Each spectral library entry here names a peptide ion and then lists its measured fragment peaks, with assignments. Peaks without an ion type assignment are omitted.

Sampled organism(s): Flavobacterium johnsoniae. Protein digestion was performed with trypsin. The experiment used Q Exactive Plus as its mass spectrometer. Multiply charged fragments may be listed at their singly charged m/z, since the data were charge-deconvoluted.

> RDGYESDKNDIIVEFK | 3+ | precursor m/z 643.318
136.08,731 Imm-Y
147.11,389 y(1)
294.18,1000 y(2)
492.22,248 b(4)
522.30,255 y(4)
533.23,654 b(9) 2+
590.74,968 b(10) 2+
621.26,389 b(5)
823.32,931 b(7)
How sure: confident, 99%

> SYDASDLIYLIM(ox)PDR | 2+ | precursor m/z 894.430
136.07,241 Imm-Y
175.12,250 y(1)
223.11,461 a(2)
251.10,122 b(2)
366.13,451 b(3)
387.20,434 y(3)
470.23,116 y(4)-CH4SO
534.23,258 y(4)
621.21,262 b(6)-H2O
647.31,193 y(5)
696.40,145 y(6)-CH4SO
760.40,177 y(6)
847.37,100 b(8)-H2O
859.46,614 y(7)-CH4SO
923.46,1000 y(7)
972.55,360 y(8)-CH4SO
1036.55,308 y(8)
1149.62,166 y(9)
1200.65,241 y(10)-CH4SO
1264.66,99 y(10)
How sure: confident, 99%

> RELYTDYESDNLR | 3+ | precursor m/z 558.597
136.08,886 Imm-Y
175.12,146 y(1)
199.07,86 internal TD-H2O
215.14,93 internal EL-CO
217.08,54 internal TD
225.12,146 internal EL-H2O
243.13,61 internal EL
265.12,45 internal YT
293.11,42 internal YE
399.23,112 b(3)
402.24,127 y(3)
517.27,215 y(4)
534.30,48 a(4)
562.30,147 b(4)
604.30,641 y(5)
715.34,67 y(6)-H2O
733.35,209 y(6)
778.37,1000 b(6)
How sure: confident, 99%

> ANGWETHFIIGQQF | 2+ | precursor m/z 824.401
120.08,512 Imm-F
159.09,231 Imm-W
166.09,81 y(1)
169.06,150 b(2)-NH3
171.11,68 internal IG
186.09,500 b(2)
239.11,70 internal TH
243.11,139 b(3)
276.13,609 y(2)-H2O
277.12,743 y(2)-NH3
294.14,323 y(2)
299.17,109 internal IGQ
314.15,149 internal GQQ
427.23,67 internal IGQQ
462.20,142 y(4)-NH3
499.27,74 internal THFI
796.33,171 b(7)
943.41,821 b(8)
1039.48,158 b(9)-NH3
1056.49,1000 b(9)
1169.57,707 b(10)
1354.65,97 b(12)
How sure: confident, 99%